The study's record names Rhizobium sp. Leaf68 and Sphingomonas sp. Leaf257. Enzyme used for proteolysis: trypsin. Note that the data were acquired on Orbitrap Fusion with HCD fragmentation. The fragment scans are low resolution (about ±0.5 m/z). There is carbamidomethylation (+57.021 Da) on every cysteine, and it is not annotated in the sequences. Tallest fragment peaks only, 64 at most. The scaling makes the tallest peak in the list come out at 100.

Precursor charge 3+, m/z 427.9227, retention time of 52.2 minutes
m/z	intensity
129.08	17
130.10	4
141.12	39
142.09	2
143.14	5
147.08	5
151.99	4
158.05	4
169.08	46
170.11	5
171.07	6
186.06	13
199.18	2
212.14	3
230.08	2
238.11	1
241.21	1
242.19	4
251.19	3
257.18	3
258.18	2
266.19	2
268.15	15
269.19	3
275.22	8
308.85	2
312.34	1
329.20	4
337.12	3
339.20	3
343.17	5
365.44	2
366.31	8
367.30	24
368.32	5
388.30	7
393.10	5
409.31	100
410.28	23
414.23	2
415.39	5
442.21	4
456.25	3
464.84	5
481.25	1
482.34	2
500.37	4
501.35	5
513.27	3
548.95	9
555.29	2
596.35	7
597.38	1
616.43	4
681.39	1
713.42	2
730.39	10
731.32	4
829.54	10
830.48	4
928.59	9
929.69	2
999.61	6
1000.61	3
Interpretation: ANPAVVNDLLKK (0.99)
Modified residues: none
Chemical formula: C57H100N16O17
Calculated mass: 1280.7452 Da
Mass error: +0.8 ppm
Explained intensity: 41%
Backbone bonds with an ion: 10 of 11
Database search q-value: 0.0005
Residues whose order the peaks leave open: A1-N2
Fragment ions:
129.08	17	y1-H2O
130.10	4	?
141.12	39	?
142.09	2	?
143.14	5	?
147.08	5	y1
151.99	4	?
158.05	4	a2
169.08	46	b2-NH3
170.11	5	?
171.07	6	?
186.06	13	b2
199.18	2	?
212.14	3	?
230.08	2	?
238.11	1	?
241.21	1	?
242.19	4	?
251.19	3	y4++
257.18	3	y2-H2O
258.18	2	?
266.19	2	b3-NH3
268.15	15	b6-H2O++ or b6-NH3++
269.19	3	?
275.22	8	y2
308.85	2	?
312.34	1	?
329.20	4	?
337.12	3	b4-NH3
339.20	3	?
343.17	5	?
365.44	2	?
366.31	8	?
367.30	24	?
368.32	5	?
388.30	7	y3
393.10	5	?
409.31	100	?
410.28	23	?
414.23	2	?
415.39	5	y7++
442.21	4	?
456.25	3	?
464.84	5	y8++
481.25	1	?
482.34	2	?
500.37	4	y9++
501.35	5	y4
513.27	3	?
548.95	9	y10++
555.29	2	?
596.35	7	?
597.38	1	?
616.43	4	y5
681.39	1	?
713.42	2	?
730.39	10	y6
731.32	4	y6 isotope
829.54	10	y7
830.48	4	y7 isotope
928.59	9	y8
929.69	2	y8 isotope
999.61	6	y9
1000.61	3	y9 isotope